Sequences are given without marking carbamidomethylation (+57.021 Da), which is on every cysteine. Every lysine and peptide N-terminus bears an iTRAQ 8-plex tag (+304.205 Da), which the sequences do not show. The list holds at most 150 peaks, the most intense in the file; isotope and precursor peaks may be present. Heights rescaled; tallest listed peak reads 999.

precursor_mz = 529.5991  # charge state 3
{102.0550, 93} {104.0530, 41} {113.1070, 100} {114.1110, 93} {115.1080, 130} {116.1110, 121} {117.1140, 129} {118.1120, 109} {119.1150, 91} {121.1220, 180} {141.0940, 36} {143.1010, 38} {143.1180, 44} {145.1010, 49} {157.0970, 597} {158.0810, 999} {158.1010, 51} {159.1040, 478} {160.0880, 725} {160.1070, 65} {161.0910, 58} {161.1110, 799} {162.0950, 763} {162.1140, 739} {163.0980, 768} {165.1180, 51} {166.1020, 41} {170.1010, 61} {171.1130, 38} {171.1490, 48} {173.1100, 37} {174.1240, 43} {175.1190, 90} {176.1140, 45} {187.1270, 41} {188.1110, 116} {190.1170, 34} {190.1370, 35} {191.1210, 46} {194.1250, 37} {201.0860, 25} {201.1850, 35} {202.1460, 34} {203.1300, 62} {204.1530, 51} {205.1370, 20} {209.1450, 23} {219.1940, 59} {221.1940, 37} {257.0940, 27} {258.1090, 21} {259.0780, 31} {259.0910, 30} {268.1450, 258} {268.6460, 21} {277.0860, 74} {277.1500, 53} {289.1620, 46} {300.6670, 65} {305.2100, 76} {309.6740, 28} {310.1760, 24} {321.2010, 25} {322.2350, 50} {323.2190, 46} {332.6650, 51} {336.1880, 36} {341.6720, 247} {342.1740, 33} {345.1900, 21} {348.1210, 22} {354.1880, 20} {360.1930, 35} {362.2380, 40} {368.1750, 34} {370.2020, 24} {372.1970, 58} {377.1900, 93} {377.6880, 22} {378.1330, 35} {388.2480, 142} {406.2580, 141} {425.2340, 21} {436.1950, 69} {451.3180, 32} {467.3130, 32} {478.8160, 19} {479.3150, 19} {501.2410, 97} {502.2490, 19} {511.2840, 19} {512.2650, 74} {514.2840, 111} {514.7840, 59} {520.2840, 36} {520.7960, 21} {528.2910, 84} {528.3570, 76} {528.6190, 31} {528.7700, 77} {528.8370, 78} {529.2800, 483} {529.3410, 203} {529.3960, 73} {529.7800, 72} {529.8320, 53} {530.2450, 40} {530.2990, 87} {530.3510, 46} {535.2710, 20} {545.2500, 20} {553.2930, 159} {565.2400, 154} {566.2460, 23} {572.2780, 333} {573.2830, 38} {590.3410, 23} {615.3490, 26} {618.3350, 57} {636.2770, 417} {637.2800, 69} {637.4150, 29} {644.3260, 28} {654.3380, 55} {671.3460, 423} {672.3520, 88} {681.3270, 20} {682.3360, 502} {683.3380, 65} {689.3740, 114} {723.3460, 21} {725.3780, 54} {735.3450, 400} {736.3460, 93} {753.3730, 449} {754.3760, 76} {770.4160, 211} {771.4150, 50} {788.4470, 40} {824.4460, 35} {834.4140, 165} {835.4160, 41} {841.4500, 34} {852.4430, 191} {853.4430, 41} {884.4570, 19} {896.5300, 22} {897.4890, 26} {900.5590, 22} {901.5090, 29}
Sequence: TM(+15.99)EAVVAEM(+15.99)NR
Match probability: 99%
Mods: oxidation on M2 and oxidation on M9 | Theoretical neutral mass: 1585.7747 Da | Precursor mass error: +0.5 ppm | Protein match: RSE1/DDB1/CPSF1 C-terminal domain-containing protein (PTTT1_LOCUS50728, A0A8J9X8A0) | Location: 77-87 | Species: Phaeodactylum tricornutum | Observed mass: 1585.775 Da | Order taken from the database: none
Annotated peaks: 175.1190 y1 | 289.1620 y2 | 436.1950 y3 | 565.2400 y4 | 636.2770 y5 | 735.3450 y6 | 368.1750 y6++ | 834.4140 y7 | 406.2580 b1 | 553.2930 b2 | 682.3360 b3 | 753.3730 b4 | 852.4430 b5 | 372.1970 y3-CH4SO | 501.2410 y4-CH4SO | 572.2780 y5-CH4SO | 671.3460 y6-CH4SO | 770.4160 y7-CH4SO | 841.4500 y8-CH4SO | 618.3350 b3-CH4SO | 689.3740 b4-CH4SO | 788.4470 b5-CH4SO | 654.3380 a3 | 725.3780 a4 | 824.4460 a5 | 348.1210 internal-M(+15.99)EA | 102.0550 imm(E) | 104.0530 imm(M) | 305.2100 whole tag | 113.1070 reporter ion | 114.1110 reporter ion | 115.1080 reporter ion | 116.1110 reporter ion | 117.1140 reporter ion | 118.1120 reporter ion | 119.1150 reporter ion | 121.1220 reporter ion | 502.2490 y4-CH4SO iso1 | 566.2460 y4 iso1 | 573.2830 y5-CH4SO iso1 | 637.2800 y5 iso1 | 672.3520 y6-CH4SO iso1 | 683.3380 b3 iso1 | 736.3460 y6 iso1 | 754.3760 b4 iso1 | 771.4150 y7-CH4SO iso1 | 835.4160 y7 iso1 | 853.4430 b5 iso1

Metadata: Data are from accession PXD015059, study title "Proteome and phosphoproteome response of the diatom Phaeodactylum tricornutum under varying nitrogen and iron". The sample is from Phaeodactylum tricornutum. Experimental condition: material: cells. Cleaved with trypsin. Measured on LTQ Orbitrap Velos.